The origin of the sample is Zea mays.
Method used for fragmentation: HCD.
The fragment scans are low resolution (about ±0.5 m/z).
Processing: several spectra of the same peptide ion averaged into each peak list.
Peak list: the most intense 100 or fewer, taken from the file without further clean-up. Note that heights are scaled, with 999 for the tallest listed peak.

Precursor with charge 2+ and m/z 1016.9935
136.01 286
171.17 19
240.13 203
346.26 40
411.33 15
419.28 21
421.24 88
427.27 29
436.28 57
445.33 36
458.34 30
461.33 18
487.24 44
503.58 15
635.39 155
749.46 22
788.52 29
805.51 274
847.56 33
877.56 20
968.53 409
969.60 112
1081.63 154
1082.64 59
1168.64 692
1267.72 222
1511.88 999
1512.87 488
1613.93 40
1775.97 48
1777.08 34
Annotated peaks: y3+ +C(cam)TR = 436.28, y5+ +AQ = 635.39, y7+ +GL = 805.51, y8+ +Y = 968.53, y9+ +I = 1081.63, y10+ +S = 1168.64, y11+ +V = 1267.72, y13+ +PF = 1511.88, y15+ +YT = 1775.97, b3+ +EQY = 421.24, y3-NH3+ = 419.28, y7-NH3+ = 788.52, b2-H2O+ = 240.13, b6-NH3+ = 749.46, b7-H2O+ = 847.56, imm(Y) = 136.01, y8+ iso1 = 969.60, y9+ iso1 = 1082.64, y13+ iso1 = 1512.87, y15+ iso1 = 1777.08
Putative IDs: {"EQYTPFVSIYGLAQC(cam)TR": "99%"}
PTMs: carbamidomethylation on C15
Calculated monoisotopic mass: 2031.9724 Da
Matched intensity: 93%
Backbone bonds with an ion: 10 of 16